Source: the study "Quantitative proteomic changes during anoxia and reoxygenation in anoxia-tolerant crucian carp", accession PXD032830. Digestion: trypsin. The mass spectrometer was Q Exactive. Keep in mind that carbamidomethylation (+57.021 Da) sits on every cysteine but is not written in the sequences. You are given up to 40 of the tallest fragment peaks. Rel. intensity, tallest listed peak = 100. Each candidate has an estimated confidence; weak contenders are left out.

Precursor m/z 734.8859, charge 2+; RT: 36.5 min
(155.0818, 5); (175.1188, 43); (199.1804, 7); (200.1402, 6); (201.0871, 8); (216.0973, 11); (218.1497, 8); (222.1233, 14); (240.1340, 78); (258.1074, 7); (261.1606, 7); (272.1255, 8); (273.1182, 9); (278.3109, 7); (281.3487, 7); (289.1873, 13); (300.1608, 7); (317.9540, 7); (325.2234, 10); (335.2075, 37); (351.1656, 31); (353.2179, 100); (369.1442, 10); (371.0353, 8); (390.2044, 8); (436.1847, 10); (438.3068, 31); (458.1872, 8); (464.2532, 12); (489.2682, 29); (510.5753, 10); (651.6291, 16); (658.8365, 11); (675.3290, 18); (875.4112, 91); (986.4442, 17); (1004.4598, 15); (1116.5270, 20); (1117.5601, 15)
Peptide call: (pyro)-QKIIQAEGEAEAAK
ID confidence: very high, 99%
Other contenders: none
Modified residues: cyclisation to pyroglutamate on the N-terminus
Calculated monoisotopic mass: 1467.7569 Da
Precursor mass error: +0.2 ppm
Explained intensity: 58%
Bonds covered: 7 of 13
Measured neutral mass: 1467.757 Da
Fragment ions:
218.1497,y2
289.1873,y3
489.2682,y5
675.3290,y7
875.4112,y9
240.1340,b2
353.2179,b3
200.1402,y2-H2O
986.4442,y10-NH3
222.1233,b2-H2O
335.2075,b3-H2O
325.2234,a3
201.0871,int(AE)
258.1074,int(AEG)
272.1255,int(AEA)